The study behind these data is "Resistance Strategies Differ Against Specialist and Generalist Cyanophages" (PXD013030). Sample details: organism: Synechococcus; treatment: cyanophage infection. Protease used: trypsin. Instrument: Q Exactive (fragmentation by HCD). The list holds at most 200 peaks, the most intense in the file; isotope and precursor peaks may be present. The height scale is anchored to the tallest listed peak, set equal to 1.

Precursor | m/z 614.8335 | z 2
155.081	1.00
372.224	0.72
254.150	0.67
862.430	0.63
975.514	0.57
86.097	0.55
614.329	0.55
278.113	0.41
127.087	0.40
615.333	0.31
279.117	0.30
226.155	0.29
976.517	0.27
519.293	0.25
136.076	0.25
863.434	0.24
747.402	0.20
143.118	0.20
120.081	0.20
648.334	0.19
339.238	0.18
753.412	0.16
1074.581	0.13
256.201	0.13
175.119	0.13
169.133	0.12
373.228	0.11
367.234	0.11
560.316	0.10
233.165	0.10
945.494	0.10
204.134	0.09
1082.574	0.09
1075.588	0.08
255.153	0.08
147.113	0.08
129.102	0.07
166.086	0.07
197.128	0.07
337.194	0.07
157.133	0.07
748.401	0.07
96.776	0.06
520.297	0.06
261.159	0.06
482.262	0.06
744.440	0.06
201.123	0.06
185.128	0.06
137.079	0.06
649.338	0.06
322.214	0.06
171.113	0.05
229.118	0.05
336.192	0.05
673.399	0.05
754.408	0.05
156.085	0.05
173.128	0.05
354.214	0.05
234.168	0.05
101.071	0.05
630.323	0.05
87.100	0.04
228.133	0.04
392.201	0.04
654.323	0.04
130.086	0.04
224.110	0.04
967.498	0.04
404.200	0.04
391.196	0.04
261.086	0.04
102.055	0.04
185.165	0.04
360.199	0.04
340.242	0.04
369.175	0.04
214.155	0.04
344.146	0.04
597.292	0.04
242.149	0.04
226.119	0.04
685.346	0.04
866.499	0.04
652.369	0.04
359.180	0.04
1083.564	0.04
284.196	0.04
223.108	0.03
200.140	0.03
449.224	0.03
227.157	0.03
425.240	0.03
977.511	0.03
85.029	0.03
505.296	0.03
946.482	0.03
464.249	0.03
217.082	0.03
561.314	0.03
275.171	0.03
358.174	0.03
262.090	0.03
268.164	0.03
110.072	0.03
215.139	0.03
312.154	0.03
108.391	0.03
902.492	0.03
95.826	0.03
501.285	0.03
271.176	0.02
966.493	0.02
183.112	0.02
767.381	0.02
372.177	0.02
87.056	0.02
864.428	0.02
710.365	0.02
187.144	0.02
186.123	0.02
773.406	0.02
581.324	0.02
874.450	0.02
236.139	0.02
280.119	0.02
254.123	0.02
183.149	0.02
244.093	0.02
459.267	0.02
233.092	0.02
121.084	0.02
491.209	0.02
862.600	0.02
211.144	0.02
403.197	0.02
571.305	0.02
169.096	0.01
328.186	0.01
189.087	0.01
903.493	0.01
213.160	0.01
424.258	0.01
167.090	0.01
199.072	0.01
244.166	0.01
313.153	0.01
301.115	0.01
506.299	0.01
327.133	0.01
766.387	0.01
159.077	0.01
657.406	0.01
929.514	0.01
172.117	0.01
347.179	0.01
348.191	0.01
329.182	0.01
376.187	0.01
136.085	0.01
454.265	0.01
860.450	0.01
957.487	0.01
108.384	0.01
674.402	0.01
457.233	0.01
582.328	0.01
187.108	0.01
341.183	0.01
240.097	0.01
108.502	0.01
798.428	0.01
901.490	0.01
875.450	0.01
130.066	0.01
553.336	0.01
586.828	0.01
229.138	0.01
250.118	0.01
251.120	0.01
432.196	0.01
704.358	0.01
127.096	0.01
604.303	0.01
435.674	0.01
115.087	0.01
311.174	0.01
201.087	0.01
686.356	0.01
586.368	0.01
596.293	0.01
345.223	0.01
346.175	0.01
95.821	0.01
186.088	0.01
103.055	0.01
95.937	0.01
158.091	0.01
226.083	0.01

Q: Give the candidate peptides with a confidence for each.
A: GPVLDVEFPAGK
Probability correct: 99%

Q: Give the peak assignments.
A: 86.097 (immonium L/I); 87.100 (immonium L/I 13C); 102.055 (immonium E); 120.081 (immonium F); 121.084 (immonium F 13C); 127.087 (a2); 129.102 (y1-H2O); 130.086 (y1-NH3); 147.113 (y1); 155.081 (b2); 156.085 (b2 13C); 169.096 (int. PA); 169.133 (int. PV-CO); 185.165 (int. VL-CO); 186.123 (y2-H2O); 187.108 (y2-NH3); 197.128 (int. PV); 201.123 (int. LD-CO); 204.134 (y2); 213.160 (int. VL); 226.119 (int. PAG); 226.155 (a3); 227.157 (a3 13C); 229.118 (int. LD); 236.139 (b3-H2O); 254.150 (b3); 255.153 (b3 13C); 275.171 (y3); 328.186 (int. VLD); 339.238 (a4); 340.242 (a4 13C); 344.146 (int. DVE); 354.214 (y4-H2O); 358.174 (int. VEF-H2O); 367.234 (b4); 372.224 (y4); 373.228 (y4 13C); 376.187 (int. VEF); 425.240 (int. PVLD); 454.265 (a5); 464.249 (b5-H2O); 482.262 (b5); 491.209 (int. DVEF); 519.293 (y5); 520.297 (y5 13C); 553.336 (a6); 581.324 (b6); 582.328 (b6 13C); 630.323 (y6-H2O); 648.334 (y6); 649.338 (y6 13C); 710.365 (b7); 747.402 (y7); 748.401 (y7 13C); 862.430 (y8); 863.434 (y8 13C); 975.514 (y9); 976.517 (y9 13C); 1074.581 (y10); 1075.588 (y10 13C)